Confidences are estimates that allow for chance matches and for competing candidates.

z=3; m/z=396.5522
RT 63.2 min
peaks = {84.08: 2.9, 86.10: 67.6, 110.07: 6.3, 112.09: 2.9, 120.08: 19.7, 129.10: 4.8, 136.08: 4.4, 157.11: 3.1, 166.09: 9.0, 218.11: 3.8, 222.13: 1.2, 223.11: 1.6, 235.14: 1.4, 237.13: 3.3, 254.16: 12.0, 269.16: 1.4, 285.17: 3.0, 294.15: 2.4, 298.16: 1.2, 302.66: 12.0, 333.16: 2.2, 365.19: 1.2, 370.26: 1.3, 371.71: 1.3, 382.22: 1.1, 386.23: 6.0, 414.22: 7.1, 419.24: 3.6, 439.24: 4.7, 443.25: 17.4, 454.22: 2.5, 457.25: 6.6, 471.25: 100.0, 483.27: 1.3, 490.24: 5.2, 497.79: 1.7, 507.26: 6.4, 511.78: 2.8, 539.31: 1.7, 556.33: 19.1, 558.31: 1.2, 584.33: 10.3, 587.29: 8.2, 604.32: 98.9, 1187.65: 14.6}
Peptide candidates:
1) RWAGLPRQGF	0.99
Chemical formula: C55H82N18O12
Precursor mass error: -1.0 ppm
Intensity explained: 90%
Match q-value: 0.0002
Neutral mass: 1186.635 Da
Order taken from the database: R1-A3
Labelled peaks: 166.09 = y1 +F | 223.11 = y2 +G | 507.26 = y4 +RQ | 604.32 = y5 +P | 302.66 = y5 2+ | 414.22 = b3 +RWA | 471.25 = b4 +G | 584.33 = b5 +L | 419.24 = b7 2+ +PR | 483.27 = b8 2+ +Q | 511.78 = b9 2+ +G | 333.16 = y3-H2O | 490.24 = y4-NH3 | 587.29 = y5-NH3 | 294.15 = y5-NH3 2+ | 454.22 = b4-NH3 | 386.23 = a3 | 443.25 = a4 | 556.33 = a5 | 1187.65 = precursor | 254.16 = internal PR | 285.17 = internal RQ | 382.22 = internal PRQ | 439.24 = internal PRQG | 86.10 = imm(L/I) | 112.09 = imm(R-NH3) | 120.08 = imm(F)

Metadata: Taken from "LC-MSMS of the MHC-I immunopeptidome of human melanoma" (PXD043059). The sample was obtained from Homo sapiens. Experimental condition: extract: MHC class I immunoprecipitated peptides. Enzyme field: none; sample not digested. Instrument for these spectra: orbitrap.